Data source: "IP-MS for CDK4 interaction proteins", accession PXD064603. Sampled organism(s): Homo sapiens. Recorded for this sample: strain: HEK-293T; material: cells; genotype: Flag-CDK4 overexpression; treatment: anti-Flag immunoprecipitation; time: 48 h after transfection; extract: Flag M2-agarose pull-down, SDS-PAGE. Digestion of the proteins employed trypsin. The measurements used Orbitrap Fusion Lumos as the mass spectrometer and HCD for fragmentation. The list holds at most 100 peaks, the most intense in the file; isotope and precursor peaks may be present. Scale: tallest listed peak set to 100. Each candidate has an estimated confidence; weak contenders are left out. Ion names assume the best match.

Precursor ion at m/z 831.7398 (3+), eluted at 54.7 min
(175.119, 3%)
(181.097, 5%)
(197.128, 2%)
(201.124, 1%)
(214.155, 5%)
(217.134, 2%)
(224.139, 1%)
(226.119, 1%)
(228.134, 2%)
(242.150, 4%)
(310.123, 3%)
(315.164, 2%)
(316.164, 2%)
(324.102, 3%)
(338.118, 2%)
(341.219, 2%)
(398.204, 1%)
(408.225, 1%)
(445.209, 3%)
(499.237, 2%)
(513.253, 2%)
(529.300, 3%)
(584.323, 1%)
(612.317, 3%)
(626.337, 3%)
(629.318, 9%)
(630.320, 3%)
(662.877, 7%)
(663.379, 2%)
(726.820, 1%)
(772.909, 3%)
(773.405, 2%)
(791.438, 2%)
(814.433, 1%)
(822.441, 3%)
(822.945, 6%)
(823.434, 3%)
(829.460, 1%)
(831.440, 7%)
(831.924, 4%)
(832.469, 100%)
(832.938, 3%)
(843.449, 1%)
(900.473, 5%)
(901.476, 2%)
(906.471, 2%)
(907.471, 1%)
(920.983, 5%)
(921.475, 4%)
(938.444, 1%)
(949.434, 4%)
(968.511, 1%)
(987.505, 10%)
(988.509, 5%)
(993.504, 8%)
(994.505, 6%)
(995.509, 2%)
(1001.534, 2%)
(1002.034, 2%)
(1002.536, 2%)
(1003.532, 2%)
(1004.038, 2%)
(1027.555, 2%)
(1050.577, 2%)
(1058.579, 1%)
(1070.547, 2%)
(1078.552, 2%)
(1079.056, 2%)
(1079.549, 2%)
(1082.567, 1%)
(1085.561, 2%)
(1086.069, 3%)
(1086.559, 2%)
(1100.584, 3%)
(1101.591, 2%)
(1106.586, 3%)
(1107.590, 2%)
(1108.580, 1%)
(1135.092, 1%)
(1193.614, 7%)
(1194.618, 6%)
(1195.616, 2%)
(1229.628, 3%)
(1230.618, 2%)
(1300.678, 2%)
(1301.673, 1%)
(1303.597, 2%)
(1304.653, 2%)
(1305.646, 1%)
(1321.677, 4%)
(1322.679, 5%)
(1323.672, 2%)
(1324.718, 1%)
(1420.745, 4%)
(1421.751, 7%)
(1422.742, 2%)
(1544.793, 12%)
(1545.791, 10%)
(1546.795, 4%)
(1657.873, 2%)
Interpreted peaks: y1 (175.119) | PAG internal (226.119) | y5(2+) (315.164) | PFA internal (316.164) | b2 (324.102) | PFAE internal (445.209) | PAGC[+71.0371]L internal (513.253) | PAGC[+71.0371]LL internal (626.337) | y5 (629.318) | y5+i (630.320) | y14(2+) (772.909) | y14(2+)+i (773.405) | y7 (843.449) | y8 (900.473) | y8+i (901.476) | b8 (949.434) | y9 (987.505) | y9+i (988.509) | y18(2+) (1001.534) | y18(2+)+i (1002.034) | y18(2+)+2i (1002.536) | y10-H2O (1082.567) | y20(2+) (1085.561) | y20(2+)+i (1086.069) | y10 (1100.584) | y10+i (1101.591) | y11 (1229.628) | y12 (1300.678) | y12+i (1301.673) | y14 (1544.793) | y14+i (1545.791) | y14+2i (1546.795) | y15 (1657.873)
Call: YC[+57.0215]PAGC[+71.0371]LLPFAEISGTIPHGYR
How sure: 70%